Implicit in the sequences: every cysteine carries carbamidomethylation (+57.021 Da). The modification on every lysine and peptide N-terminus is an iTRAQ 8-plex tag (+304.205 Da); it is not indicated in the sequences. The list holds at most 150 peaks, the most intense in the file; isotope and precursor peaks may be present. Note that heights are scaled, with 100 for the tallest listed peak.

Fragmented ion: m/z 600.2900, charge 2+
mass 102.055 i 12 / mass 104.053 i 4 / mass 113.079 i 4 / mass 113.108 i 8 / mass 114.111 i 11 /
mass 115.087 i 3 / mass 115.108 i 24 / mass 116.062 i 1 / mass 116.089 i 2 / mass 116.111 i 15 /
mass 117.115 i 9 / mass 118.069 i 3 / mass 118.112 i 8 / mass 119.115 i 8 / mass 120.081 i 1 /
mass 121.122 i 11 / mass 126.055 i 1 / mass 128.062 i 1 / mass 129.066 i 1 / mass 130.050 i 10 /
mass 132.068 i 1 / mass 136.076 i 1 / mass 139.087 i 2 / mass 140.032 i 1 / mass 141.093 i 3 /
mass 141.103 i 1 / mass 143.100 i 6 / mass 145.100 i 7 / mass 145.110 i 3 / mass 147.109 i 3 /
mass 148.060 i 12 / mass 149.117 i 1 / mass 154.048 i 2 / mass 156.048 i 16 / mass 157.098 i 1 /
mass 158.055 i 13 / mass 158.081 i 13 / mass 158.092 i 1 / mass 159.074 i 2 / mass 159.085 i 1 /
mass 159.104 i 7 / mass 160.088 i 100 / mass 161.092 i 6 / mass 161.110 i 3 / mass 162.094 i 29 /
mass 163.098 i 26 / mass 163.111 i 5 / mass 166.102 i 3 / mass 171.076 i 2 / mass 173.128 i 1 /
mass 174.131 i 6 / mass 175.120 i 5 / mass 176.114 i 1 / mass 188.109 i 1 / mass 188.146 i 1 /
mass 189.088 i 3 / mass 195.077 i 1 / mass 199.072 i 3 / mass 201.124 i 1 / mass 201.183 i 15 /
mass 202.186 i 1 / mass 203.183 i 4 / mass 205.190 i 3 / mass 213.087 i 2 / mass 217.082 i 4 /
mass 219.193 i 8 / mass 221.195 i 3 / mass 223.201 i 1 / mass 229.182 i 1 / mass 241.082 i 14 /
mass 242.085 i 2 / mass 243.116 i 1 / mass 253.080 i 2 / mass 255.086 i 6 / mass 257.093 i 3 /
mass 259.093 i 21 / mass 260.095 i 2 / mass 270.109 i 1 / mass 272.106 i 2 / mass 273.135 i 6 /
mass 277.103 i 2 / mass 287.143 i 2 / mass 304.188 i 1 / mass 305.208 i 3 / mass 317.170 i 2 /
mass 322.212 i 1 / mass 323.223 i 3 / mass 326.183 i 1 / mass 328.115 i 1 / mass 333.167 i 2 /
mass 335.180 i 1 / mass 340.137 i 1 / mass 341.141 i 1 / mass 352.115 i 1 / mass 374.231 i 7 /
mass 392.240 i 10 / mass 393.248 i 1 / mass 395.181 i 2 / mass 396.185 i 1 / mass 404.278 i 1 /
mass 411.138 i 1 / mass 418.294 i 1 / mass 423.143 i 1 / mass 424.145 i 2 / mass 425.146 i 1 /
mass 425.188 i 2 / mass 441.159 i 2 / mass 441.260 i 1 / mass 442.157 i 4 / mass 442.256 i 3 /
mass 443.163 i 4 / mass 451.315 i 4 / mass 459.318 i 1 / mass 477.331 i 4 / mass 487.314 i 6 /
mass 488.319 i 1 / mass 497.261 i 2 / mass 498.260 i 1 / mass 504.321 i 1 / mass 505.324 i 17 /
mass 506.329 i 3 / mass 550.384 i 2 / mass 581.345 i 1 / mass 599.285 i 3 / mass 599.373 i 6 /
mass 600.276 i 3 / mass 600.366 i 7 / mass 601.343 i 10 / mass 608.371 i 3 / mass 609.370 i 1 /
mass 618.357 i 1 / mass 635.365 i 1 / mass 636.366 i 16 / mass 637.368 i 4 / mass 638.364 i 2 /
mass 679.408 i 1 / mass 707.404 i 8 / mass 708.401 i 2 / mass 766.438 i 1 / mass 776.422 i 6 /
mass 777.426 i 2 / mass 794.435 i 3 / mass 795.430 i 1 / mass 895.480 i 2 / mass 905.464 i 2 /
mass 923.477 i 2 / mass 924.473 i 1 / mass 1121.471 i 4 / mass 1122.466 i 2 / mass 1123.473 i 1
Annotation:
148.060,y1 +E
277.103,y2 +E
392.240,b1 +S
505.324,b2 +L
636.366,b3 +M
707.404,b4 +A
794.435,b5 +S
923.477,b6 +E
130.050,y1-H2O
259.093,y2-H2O
487.314,b2-H2O
618.357,b3-H2O
776.422,b5-H2O
905.464,b6-H2O
477.331,a2
608.371,a3
679.408,a4
766.438,a5
895.480,a6
102.055,Imm-E
104.053,Imm-M
113.108,tag reporter
114.111,tag reporter
115.108,tag reporter
116.111,tag reporter
117.115,tag reporter
118.112,tag reporter
119.115,tag reporter
121.122,tag reporter
260.095,y2-H2O isotope
488.319,b2-H2O isotope
506.329,b2 isotope
609.370,a3 isotope
637.368,b3 isotope
708.401,b4 isotope
777.426,b5-H2O isotope
924.473,b6 isotope
Putative IDs:
1. SLMASEEE (very high)
Molecular formula: C42[13C]7H82N11[15N]O20S; Theoretical neutral mass: 1198.5694 Da; Matched intensity: 35%; Backbone bonds with an ion: 7 of 7; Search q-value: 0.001; Stretches of unproven order: none

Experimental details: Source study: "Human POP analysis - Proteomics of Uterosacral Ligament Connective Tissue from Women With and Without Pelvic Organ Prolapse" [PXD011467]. Sample species: Homo sapiens. The sample: material: uterosacral ligament connective tissue. Digestion protease: trypsin. MS/MS acquired on Q Exactive.